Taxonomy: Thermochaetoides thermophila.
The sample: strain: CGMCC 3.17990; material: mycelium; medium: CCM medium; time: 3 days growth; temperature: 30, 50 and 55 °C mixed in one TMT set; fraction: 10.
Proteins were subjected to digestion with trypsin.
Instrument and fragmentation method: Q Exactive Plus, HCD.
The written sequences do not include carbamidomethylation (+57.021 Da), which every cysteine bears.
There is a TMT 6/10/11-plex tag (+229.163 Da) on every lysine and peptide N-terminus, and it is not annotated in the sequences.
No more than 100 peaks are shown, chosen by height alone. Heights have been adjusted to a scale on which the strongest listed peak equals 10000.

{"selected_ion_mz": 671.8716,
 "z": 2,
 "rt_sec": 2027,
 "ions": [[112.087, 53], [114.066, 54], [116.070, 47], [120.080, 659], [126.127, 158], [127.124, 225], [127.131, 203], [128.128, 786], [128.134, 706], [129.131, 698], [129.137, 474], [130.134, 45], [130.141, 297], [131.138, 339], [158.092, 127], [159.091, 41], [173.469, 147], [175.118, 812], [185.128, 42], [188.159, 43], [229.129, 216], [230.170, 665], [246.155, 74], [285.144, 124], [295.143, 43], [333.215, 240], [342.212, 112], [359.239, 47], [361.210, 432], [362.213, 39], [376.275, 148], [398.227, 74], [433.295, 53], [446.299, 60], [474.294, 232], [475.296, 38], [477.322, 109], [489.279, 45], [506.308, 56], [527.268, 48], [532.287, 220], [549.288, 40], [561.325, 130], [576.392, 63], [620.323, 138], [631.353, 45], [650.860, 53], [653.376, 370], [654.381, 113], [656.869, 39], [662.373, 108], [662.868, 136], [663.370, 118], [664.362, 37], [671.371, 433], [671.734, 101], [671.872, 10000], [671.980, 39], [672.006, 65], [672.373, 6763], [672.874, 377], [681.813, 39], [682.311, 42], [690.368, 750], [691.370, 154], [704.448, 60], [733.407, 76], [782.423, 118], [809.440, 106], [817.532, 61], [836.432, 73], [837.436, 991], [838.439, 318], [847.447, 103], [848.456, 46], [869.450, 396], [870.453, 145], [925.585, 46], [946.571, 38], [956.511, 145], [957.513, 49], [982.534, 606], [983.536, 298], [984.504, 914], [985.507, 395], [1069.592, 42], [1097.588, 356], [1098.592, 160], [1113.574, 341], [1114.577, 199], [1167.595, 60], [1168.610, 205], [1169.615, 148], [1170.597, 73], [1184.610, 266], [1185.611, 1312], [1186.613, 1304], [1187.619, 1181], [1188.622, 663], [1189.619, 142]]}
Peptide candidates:
#1 MLSEFFLAR (99%)
Mods: only the fixed ones
Theoretical neutral mass: 1341.7318 Da
Share of listed intensity explained: 79%
Bond coverage: 8 of 8
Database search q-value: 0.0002
From protein: UNC-45/Cro1/She4 central domain-containing protein (CTHT_0004450, G0RXV7)
Protein positions: 106-114
Organism: Chaetomium thermophilum
Order taken from the database: none
Explained peaks:
imm R-NH3	112.087
imm F	120.080
tag reporter	126.127
tag reporter	127.124
tag reporter	127.131
tag reporter	128.128
tag reporter	128.134
tag reporter	129.131
tag reporter	129.137
tag reporter	130.134
tag reporter	130.141
tag reporter	131.138
y1-NH3	158.092
y1	175.118
internal LA	185.128
y2-NH3	229.129
whole tag	230.170
y2	246.155
internal FF	295.143
a1	333.215
y3-NH3	342.212
y3	359.239
b1	361.210
b1 13C	362.213
a2	446.299
b2	474.294
b2 13C	475.296
y4-NH3	489.279
y4	506.308
b3	561.325
y5	653.376
y5 13C	654.381
a4	662.373
parent-H2O++	662.868
parent-H2O++ 13C	663.370
parent++	671.872
parent++ 13C	672.373
parent++ 13C2	672.874
b4	690.368
b4 13C	691.370
y6	782.423
a5	809.440
b5	837.436
b5 13C	838.439
y7	869.450
y7 13C	870.453
a6	956.511
a6 13C	957.513
y8	982.534
y8 13C	983.536
b6	984.504
b6 13C	985.507
a7	1069.592
b7	1097.588
b7 13C	1098.592